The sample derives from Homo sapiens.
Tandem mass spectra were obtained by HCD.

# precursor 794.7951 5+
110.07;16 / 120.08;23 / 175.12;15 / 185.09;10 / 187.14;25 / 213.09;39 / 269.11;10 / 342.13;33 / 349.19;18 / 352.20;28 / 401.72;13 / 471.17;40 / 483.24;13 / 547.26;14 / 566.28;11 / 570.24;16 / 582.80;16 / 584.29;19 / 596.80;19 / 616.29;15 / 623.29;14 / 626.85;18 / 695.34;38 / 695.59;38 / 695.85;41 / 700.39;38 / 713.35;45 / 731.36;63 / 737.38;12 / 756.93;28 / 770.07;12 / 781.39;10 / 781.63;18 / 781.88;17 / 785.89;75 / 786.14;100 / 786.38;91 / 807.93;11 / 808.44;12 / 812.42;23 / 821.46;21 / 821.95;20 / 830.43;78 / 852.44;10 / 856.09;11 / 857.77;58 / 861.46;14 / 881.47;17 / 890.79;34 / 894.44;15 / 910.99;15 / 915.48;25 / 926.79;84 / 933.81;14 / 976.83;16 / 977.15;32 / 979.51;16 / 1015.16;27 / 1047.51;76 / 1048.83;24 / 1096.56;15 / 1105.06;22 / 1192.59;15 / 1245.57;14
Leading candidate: TIHMTFVPDEEVGGHQGM(+15.99)ELFVQRPEFHALRAGFA
Reliability: very likely, 85%
Competing matches: none in contention
Formula: C178H265N49O51S2
Monoisotopic mass: 3968.9090 Da
Share of listed intensity explained: 38%
Protein match: Aminoacylase-1 (ACY1, Q03154)
Protein positions: 138-172
Organism: Homo sapiens
Ions assigned: Imm-H (110.07); Imm-F (120.08); a2 (187.14); int PDE (342.13); b3 (352.20); int PDEE (471.17); b4 (483.24); b5-H2O (566.28); int PDEEV (570.24); b5 (584.29); b6-H2O (713.35); b6 (731.36); b7-H2O (812.42); b7 (830.43); y23 3+ (857.77); y24 3+ (890.79); y25 3+ (933.81); y26 3+ (976.83); y27 3+ (1015.16); y28 3+ (1047.51); y19 2+ (1096.56)